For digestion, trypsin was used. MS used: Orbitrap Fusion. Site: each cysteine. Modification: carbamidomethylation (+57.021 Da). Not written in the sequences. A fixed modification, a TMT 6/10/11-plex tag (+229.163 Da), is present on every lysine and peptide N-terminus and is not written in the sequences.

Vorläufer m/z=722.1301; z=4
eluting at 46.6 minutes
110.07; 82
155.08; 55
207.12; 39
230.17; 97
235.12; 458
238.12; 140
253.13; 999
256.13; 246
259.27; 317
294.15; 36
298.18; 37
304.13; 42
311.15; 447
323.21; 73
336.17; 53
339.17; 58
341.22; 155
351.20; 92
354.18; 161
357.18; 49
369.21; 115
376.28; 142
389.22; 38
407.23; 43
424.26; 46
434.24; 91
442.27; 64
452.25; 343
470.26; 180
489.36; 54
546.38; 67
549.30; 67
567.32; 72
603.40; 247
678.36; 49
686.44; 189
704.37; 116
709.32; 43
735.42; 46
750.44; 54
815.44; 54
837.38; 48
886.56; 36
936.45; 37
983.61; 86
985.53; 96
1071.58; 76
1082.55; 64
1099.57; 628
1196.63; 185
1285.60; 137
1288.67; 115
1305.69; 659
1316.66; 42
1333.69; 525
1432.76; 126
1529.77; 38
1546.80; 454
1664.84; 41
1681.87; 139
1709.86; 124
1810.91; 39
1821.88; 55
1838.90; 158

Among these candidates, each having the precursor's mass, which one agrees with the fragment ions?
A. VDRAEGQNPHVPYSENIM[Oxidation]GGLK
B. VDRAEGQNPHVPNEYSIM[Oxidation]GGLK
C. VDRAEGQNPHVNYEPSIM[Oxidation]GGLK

C: VDRAEGQNPHVNYEPSIM[Oxidation]GGLK.

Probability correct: 99%
Fragment ions:
Imm-H	110.07
cleaved tag	230.17
int PSI	298.18
y(1)	376.28
y(2)	489.36
y(3)	546.38
y(4)	603.40
y(5)-CH4SO	686.44
y(5)	750.44
y(7)-CH4SO	886.56
y(8)-CH4SO	983.61
b(7)	985.53
a(8)	1071.58
b(8)-NH3	1082.55
b(8)	1099.57
b(9)	1196.63
a(10)	1305.69
b(10)-NH3	1316.66
b(10)	1333.69
b(11)	1432.76
b(12)-NH3	1529.77
b(12)	1546.80
a(13)	1681.87
b(13)	1709.86
a(14)	1810.91
b(14)-NH3	1821.88
b(14)	1838.90